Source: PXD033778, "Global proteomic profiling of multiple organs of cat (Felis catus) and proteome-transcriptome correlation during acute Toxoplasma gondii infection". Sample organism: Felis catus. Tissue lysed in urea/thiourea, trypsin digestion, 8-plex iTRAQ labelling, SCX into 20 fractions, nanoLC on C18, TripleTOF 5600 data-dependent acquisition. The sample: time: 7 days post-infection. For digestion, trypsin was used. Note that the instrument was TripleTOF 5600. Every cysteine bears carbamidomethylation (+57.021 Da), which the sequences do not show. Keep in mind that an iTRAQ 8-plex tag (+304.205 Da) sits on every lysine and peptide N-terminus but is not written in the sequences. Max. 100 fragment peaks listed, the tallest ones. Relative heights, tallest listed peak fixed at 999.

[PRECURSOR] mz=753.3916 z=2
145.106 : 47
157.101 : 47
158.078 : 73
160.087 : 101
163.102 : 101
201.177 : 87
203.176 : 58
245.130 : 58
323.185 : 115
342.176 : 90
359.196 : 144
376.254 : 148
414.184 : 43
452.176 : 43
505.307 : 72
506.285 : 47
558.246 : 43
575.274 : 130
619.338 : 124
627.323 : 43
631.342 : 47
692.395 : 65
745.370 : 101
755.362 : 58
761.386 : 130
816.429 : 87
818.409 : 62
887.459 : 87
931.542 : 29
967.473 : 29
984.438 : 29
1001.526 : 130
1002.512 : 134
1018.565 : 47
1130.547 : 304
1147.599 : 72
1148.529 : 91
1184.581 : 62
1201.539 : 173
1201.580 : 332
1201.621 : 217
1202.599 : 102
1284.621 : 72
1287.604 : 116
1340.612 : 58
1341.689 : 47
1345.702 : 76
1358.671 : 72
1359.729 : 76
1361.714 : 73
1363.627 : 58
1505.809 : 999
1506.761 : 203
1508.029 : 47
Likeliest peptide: AENAAGISEPSR
Probability correct: 99%
Other candidates: nothing close
PTMs: only the fixed ones; Molecular formula: C55[13C]7H104N19[15N]O23; Mass error: -6.8 ppm; Share of listed intensity explained: 23%; Backbone bonds with an ion: 7 of 11; Protein's organism: Felis catus
Fragment ions: {"y3-NH3": 342.176, "b1": 376.254, "y5-NH3": 558.246, "y5": 575.274, "b3": 619.338, "y7": 745.370, "y8": 816.429, "y9": 887.459, "b8-NH3": 1001.526, "b8": 1018.565, "y11": 1130.547, "b9": 1147.599}